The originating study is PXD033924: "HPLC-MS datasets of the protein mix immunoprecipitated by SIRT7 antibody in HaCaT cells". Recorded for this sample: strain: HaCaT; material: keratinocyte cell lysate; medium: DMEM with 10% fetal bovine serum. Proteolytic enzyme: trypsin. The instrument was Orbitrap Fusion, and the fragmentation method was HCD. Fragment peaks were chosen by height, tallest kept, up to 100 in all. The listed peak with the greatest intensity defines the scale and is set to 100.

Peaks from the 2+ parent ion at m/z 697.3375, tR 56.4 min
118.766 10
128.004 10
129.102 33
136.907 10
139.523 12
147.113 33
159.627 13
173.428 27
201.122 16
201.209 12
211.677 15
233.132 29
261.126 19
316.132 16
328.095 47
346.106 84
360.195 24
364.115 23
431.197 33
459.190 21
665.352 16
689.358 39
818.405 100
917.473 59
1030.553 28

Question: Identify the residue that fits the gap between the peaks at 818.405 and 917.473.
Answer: The residue matching the gap of 99.068 is valine (V), residue mass 99.068.

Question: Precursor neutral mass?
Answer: Computed: 1392.660 Da. Method: (m/z − 1.00728) × 2.

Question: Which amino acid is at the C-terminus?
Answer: K = lysine.

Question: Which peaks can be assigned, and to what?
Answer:
147.113: y1
689.358: y5
818.405: y6
917.473: y7
1030.553: y8
364.115: b3
129.102: y1-H2O
346.106: b3-H2O
459.190: b4-H2O
233.132: int M[+15.9949]L-CO
261.126: int M[+15.9949]L
360.195: int M[+15.9949]LV

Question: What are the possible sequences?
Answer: ESM[+15.9949]LVEWEQVK
P(correct): 0.99

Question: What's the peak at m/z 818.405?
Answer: m/z 818.405 corresponds to y6, i.e. the last 6 residues (EWEQVK), charge 1+.

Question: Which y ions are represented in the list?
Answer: y1, y5, y6, y7 and y8.

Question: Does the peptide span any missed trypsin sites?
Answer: Zero.